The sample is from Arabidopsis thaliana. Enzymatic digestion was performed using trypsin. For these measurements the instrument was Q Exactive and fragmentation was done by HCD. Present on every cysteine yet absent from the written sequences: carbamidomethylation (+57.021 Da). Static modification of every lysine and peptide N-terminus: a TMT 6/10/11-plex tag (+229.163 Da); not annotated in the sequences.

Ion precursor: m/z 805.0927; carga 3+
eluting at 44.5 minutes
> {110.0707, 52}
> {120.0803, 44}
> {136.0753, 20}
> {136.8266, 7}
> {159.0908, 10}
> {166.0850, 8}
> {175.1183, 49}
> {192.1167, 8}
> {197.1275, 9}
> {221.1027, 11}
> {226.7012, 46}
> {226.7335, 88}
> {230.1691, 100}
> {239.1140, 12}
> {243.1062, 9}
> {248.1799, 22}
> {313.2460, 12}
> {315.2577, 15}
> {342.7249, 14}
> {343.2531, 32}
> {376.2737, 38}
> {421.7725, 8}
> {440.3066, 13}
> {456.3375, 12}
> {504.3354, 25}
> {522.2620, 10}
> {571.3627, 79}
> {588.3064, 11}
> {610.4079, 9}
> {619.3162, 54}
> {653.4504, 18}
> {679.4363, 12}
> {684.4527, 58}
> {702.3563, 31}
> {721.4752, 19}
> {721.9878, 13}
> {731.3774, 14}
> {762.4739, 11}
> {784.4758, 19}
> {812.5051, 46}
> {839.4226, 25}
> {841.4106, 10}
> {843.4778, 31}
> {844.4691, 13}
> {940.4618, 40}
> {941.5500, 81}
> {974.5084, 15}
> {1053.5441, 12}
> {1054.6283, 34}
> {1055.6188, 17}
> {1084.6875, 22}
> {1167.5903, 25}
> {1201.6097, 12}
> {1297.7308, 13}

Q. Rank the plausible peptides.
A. LIDLQEIQNITHM[+15.9949]PFAER (secure, 99%)

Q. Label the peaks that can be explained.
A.
ion	m/z
H immonium	110.0707
F immonium	120.0803
y1	175.1183
intact tag	230.1691
a1	315.2577
b1	343.2531
b2	456.3375
y4	522.2620
b3	571.3627
y5	619.3162
b4	684.4527
y6-CH4SO	702.3563
b5	812.5051
y7-CH4SO	839.4226
y8-CH4SO	940.4618
b6	941.5500
y9-CH4SO	1053.5441
b7	1054.6283
b7 M+1	1055.6188
y10-CH4SO	1167.5903

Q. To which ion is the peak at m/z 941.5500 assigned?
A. mz=941.5500; ion=b6; description=the first 6 residues (LIDLQE), charge 1+

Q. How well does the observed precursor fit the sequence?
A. m/z calculated: 805.0964. Resulting error: -4.6 ppm.